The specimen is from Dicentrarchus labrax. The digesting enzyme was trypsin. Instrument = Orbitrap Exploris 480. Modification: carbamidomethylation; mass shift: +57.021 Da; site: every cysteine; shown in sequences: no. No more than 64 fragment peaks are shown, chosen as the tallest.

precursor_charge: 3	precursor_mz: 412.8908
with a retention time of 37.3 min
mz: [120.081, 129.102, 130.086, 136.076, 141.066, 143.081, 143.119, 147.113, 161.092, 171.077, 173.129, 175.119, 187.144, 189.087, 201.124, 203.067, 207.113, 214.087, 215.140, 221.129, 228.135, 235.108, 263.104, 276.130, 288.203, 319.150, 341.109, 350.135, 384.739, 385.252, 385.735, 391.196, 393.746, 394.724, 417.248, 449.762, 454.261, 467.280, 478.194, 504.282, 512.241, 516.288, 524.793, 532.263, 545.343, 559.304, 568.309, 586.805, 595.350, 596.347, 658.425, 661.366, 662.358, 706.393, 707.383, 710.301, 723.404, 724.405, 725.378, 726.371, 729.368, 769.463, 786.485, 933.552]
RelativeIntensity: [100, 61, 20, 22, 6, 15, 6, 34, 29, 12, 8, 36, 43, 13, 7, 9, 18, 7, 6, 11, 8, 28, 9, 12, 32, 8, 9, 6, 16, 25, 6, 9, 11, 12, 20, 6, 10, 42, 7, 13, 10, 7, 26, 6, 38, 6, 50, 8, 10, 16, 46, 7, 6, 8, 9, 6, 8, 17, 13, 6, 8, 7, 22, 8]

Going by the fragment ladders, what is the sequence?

The precursor has m/z 412.8908 and charge 3+, which gives a neutral mass of 1235.651 Da.

y series | from C-terminus | start H2O + H+ (19.018):
y1 175.119: +156.101 = R
y2 288.203: +113.084 = L/I
y3 417.248: +129.045 = E
y4 545.343: +128.095 = K
y5 658.425: +113.082 = L/I
y6 786.485: +128.060 = Q
y7 933.552: +147.067 = F
The gap from the last y ion to the whole peptide (MH+) is 303.11, which corresponds to residues not identified by this step

Putting the steps together: <gap 303.11>FQLKELR. This is not a full sequence. L stands for leucine or isoleucine, which have the same mass.

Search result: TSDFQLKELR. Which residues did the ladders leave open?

- TSD: calculated 303.107, observed 303.11
The whole peptide comes to 1235.651 Da, against 1235.651 measured.

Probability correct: 0.99
Ion assignments: 175.119 [y_1], 288.203 [y_2], 417.248 [y_3], 545.343 [y_4], 658.425 [y_5], 786.485 [y_6], 393.746 [y_6^2], 933.552 [y_7], 467.280 [y_7^2], 524.793 [y_8^2], 568.309 [y_9^2], 189.087 [b_2], 769.463 [y_6-NH3], 384.739 [y_6-H2O^2], 559.304 [y_9-H2O^2], 171.077 [b_2-H2O], 161.092 [a_2], 203.067 [internal-SD], 235.108 [internal-DF-CO], 263.104 [internal-DF], 350.135 [internal-SDF], 478.194 [internal-SDFQ], 120.081 [imm F]